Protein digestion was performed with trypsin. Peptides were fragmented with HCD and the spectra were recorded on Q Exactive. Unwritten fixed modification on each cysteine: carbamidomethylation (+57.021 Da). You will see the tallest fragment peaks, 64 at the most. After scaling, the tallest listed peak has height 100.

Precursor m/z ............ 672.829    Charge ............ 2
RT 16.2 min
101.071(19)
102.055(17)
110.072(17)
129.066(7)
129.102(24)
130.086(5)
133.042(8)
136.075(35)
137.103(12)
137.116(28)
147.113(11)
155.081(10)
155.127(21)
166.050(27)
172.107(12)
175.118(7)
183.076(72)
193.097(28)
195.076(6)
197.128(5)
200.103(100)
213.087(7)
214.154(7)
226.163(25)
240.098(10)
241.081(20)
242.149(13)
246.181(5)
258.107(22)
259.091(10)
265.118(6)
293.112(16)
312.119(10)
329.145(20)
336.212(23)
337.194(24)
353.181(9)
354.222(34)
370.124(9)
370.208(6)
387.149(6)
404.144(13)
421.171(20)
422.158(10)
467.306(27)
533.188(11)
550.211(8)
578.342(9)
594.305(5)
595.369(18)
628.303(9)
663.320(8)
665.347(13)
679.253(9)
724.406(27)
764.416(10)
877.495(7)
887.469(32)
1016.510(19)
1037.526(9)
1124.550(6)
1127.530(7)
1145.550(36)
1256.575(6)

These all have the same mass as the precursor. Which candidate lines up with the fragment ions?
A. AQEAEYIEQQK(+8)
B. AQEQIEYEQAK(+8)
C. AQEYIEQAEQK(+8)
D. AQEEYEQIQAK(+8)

Answer: D
b and y ions with a match: 5 for A, 7 for B, 5 for C and 11 for D.

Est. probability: 99%
Peak labels: b2 200.103, b2-NH3 183.076, y9 1145.550, immonium Y 136.075, y3 354.222, y7 887.469, y1-H2O 137.116, y4 467.306, y6 724.406, y2 226.163, y3-NH3 337.194, y3-H2O 336.212, internal-QE 258.107, y1 155.127, b3 329.145, internal-EE-H2O 241.081, internal-YEQ 421.171, y8 1016.510, immonium Q 101.071, y5 595.369, immonium E 102.055, internal-EY 293.112, internal-QI 242.149, internal-EEY-H2O 404.144, a2 172.107, internal-QE-H2O 240.098, internal-EE 259.091, internal-EEY 422.158, b3-NH3 312.119, y5-NH3 578.342, y10-H2O++ 628.303, internal-QEEY 550.211, internal-QI-CO 214.154, internal-QIQ 370.208, y10-NH3 1256.575, internal-EY-CO 265.118, internal-QEE 387.149